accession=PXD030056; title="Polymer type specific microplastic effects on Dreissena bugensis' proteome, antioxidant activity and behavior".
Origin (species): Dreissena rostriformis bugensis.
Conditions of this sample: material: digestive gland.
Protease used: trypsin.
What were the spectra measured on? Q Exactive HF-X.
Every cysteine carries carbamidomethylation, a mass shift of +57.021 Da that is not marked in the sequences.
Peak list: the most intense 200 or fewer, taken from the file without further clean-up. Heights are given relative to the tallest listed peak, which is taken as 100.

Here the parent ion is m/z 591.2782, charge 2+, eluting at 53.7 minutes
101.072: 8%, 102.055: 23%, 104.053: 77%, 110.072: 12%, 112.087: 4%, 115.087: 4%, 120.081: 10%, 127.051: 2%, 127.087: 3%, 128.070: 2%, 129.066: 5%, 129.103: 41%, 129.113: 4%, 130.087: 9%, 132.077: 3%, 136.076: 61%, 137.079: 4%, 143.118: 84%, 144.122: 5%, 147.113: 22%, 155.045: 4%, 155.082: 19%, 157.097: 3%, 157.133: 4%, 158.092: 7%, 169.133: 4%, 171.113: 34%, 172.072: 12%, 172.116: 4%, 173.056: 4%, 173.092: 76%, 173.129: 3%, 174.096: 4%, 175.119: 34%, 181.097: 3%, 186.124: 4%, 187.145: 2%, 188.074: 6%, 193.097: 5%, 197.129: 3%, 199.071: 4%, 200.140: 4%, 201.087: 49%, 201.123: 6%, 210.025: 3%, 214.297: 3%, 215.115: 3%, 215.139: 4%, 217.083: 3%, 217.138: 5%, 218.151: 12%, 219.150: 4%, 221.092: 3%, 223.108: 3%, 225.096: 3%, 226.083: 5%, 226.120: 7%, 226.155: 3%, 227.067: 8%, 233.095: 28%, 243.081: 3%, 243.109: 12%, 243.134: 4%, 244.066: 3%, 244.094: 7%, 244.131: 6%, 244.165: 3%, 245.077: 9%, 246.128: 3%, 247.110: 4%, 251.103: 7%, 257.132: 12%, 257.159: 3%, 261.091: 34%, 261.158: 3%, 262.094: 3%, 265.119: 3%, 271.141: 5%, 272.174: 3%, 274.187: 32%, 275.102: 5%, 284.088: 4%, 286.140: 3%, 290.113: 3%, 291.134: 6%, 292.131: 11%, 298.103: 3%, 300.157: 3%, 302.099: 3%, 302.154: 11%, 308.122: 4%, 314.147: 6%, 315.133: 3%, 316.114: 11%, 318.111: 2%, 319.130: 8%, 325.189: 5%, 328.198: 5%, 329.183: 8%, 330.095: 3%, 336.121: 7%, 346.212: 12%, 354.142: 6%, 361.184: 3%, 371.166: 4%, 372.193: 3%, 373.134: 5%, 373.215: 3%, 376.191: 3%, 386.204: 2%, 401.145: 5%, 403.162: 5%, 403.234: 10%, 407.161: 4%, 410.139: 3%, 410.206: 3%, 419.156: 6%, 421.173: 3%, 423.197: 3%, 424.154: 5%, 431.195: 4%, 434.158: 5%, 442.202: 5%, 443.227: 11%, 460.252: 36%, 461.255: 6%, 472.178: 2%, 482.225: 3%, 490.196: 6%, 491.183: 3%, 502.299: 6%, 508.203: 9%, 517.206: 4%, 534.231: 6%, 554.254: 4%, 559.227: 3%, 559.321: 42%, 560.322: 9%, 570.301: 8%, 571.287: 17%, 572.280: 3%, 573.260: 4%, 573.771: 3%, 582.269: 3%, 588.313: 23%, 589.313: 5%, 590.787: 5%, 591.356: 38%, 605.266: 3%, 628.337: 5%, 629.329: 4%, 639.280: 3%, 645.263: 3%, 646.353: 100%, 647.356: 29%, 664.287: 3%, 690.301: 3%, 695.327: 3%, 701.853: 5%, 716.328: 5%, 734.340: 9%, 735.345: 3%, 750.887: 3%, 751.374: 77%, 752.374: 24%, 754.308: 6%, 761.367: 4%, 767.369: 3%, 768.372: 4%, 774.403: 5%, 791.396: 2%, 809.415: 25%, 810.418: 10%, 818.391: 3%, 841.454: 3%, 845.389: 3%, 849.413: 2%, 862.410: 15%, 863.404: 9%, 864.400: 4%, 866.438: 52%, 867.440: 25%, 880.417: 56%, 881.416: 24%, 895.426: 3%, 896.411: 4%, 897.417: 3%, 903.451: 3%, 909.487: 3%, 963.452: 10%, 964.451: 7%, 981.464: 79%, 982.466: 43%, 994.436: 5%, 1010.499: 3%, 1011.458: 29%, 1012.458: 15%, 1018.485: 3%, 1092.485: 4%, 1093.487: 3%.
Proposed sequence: GLMEYQNQAK (90%)
Mods: none; Monoisotopic mass: 1180.5547 Da; Share of listed intensity explained: 37%; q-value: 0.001; Precursor neutral mass: 1180.542 Da
What each peak is: Q immonium 101.072, E immonium 102.055, M immonium 104.053, y1-H2O 129.103, y1-NH3 130.087, Y immonium 136.076, Y immonium isotope 137.079, a2 143.118, a2 isotope 144.122, y1 147.113, b2 171.113, b2 isotope 172.116, y2-H2O 200.140, y2-NH3 201.123, y2 218.151, b3 302.154, int(NQA) 314.147, y3-H2O 328.198, y3-NH3 329.183, y3 346.212, int(QNQ) 371.166, y6^2+ 376.191, int(EYQ-H2O) 403.162, int(EYQ) 421.173, int(MEY) 424.154, b4 431.195, int(QNQA) 442.202, y4-NH3 443.227, y4 460.252, y4 isotope 461.255, int(YQNQ) 534.231, y5-NH3 571.287, y5 588.313, y5 isotope 589.313, y6 751.374, y6 isotope 752.374, y7-H2O 862.410, y7 880.417, y7 isotope 881.416, y8-NH3 994.436, y8 1011.458, y8 isotope 1012.458